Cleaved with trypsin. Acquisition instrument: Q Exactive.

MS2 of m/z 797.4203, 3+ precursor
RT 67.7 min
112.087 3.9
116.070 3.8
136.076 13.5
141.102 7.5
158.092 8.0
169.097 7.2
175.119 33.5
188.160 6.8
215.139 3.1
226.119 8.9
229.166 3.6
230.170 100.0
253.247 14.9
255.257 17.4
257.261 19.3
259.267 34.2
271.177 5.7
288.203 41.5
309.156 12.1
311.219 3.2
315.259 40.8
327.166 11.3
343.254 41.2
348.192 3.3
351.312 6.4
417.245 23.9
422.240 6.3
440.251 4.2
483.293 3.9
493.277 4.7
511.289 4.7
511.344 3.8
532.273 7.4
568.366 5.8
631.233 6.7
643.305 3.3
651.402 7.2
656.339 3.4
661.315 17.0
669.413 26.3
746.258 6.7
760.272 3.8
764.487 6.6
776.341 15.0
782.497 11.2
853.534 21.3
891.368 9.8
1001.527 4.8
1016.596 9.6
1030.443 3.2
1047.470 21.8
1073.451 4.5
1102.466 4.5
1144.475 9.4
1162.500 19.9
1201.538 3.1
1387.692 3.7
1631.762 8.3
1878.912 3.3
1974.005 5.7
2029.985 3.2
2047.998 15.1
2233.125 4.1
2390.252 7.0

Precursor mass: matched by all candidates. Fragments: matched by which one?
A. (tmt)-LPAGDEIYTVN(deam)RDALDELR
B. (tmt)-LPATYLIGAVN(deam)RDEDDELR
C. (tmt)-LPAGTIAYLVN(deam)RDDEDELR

Select C ((tmt)-LPAGTIAYLVN(deam)RDDEDELR).

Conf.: good
Assignments: [(112.087, "Imm-R-NH3"), (136.076, "Imm-Y"), (141.102, "internal-PA-CO"), (158.092, "y1-NH3"), (169.097, "internal-PA"), (175.119, "y1"), (215.139, "internal-TI"), (226.119, "internal-PAG"), (230.170, "cleaved tag"), (271.177, "y2-NH3"), (288.203, "y2"), (315.259, "a1"), (327.166, "internal-PAGT"), (343.254, "b1"), (348.192, "internal-IAY"), (417.245, "y3"), (440.251, "internal-PAGTI"), (511.289, "internal-PAGTIA"), (511.344, "b3"), (532.273, "y4"), (568.366, "b4"), (643.305, "y5-H2O"), (651.402, "b5-H2O"), (661.315, "y5"), (669.413, "b5"), (764.487, "b6-H2O"), (776.341, "y6"), (782.497, "b6"), (853.534, "b7"), (891.368, "y7"), (1016.596, "b8"), (1030.443, "y8-NH3"), (1047.470, "y8"), (1162.500, "y9"), (1974.005, "b16"), (2029.985, "y18-H2O"), (2047.998, "y18"), (2390.252, "precursor")]